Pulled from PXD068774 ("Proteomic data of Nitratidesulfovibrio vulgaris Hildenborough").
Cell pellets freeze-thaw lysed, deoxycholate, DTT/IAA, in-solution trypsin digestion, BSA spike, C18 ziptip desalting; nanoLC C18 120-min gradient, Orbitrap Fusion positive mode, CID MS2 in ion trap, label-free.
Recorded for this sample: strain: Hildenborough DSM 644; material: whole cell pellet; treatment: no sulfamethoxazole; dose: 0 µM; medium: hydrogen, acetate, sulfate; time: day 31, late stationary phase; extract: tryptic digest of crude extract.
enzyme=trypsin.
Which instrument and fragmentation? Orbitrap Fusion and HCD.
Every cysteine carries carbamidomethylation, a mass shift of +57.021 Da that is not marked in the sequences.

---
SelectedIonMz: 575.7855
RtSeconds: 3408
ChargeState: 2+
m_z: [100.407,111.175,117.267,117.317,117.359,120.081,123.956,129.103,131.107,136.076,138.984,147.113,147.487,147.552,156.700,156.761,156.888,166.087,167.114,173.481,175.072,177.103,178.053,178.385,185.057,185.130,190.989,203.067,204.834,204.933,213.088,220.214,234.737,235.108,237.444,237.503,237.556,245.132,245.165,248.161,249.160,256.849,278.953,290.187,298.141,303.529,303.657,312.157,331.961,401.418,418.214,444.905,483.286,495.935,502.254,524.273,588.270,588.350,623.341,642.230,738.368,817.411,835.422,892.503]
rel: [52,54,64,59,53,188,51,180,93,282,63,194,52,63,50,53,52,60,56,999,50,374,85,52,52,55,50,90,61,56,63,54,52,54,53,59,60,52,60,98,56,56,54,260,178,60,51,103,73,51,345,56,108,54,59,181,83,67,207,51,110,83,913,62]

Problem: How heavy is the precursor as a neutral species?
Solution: 1149.556 Da [(m/z − 1.00728) × 2].

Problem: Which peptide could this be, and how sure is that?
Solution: DSLPDVFETK
Confidence in the match: 99%
Next best: n/a

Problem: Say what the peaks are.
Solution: y1 at 147.113; y2 at 248.161; y4 at 524.273; y5 at 623.341; y6 at 738.368; y7 at 835.422; y7++ at 418.214; b2 at 203.067; y1-H2O at 129.103; y7-H2O at 817.411; b2-H2O at 185.057; b3-H2O at 298.141; a2 at 175.072; int PDV at 312.157; int PDVFE at 588.270; immonium F at 120.081

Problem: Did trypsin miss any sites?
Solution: None were missed.